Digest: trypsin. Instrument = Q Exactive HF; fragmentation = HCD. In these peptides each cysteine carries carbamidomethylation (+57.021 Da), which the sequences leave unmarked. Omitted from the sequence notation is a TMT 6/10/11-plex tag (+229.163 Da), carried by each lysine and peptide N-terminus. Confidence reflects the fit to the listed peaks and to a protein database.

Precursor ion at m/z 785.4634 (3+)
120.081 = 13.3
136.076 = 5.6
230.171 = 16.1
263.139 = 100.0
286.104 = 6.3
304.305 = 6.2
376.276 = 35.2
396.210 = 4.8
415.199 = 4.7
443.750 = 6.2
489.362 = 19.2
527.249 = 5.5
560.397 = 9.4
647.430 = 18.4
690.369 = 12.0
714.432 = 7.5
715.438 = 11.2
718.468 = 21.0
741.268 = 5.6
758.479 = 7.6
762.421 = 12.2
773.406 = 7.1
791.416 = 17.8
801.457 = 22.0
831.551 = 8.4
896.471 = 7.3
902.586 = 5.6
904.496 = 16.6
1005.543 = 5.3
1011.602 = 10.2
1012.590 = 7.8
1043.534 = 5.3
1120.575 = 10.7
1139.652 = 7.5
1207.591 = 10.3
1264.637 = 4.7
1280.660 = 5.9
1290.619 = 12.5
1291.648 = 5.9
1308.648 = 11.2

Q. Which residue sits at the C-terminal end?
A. K = lysine.

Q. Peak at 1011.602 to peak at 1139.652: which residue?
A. The peaks are 128.050 apart, matching glutamine (Q) with residue mass 128.059.

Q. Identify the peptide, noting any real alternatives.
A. ILETDPLQQGQALASALK
Reliability: firm

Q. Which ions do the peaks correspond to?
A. y1+ 376.276, b5+ 801.457, y5+ 718.468, y2+ 489.362, y4+ 647.430, cleaved tag 230.171, b7+ 1011.602, y3+ 560.397, y6+ 831.551, b8+ 1139.652, y7+ 902.586

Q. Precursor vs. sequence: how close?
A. Calc. m/z 785.4614, error +2.6 ppm.

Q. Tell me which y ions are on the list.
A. y1, y2, y3, y4, y5, y6 and y7.

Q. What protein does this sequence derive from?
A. G protein nucleolar 3 like (Gnl3l, D3ZMZ9), residues 581 to 598; it is shared, with other genes numbering 1.